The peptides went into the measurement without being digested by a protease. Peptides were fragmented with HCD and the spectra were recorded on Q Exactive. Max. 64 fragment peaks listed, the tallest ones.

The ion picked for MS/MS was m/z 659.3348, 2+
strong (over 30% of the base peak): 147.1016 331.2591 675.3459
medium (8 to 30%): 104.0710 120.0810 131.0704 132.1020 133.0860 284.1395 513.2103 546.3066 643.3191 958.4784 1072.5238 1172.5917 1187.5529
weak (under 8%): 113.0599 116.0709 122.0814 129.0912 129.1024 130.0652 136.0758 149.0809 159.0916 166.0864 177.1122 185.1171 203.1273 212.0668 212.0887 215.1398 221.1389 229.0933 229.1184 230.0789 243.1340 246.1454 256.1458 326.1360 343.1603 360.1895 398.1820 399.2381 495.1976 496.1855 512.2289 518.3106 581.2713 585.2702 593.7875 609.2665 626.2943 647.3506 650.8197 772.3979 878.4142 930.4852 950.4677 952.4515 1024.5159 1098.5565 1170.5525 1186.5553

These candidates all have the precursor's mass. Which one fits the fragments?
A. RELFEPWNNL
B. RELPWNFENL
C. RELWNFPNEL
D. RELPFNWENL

RELFEPWNNL, option A. Count of matched b and y ions: 12 for A, 6 for B, 4 for C and 6 for D.

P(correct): 0.99
Peak identities: 675.3459 -> b5, 958.4784 -> b7, 1072.5238 -> b8, 546.3066 -> b4, 643.3191 -> y5, 132.1020 -> y1, 120.0810 -> F immonium, 229.1184 -> y2-NH3, 246.1454 -> y2, 647.3506 -> a5, 398.1820 -> internal PWN, 626.2943 -> y5-NH3, 930.4852 -> a7, 772.3979 -> b6, 159.0916 -> W immonium, 343.1603 -> y3-NH3, 650.8197 -> p-NH3++, 593.7875 -> b9++, 399.2381 -> b3, 512.2289 -> internal PWNN, 360.1895 -> y3, 585.2702 -> b9-NH3++, 1186.5553 -> b9, 518.3106 -> a4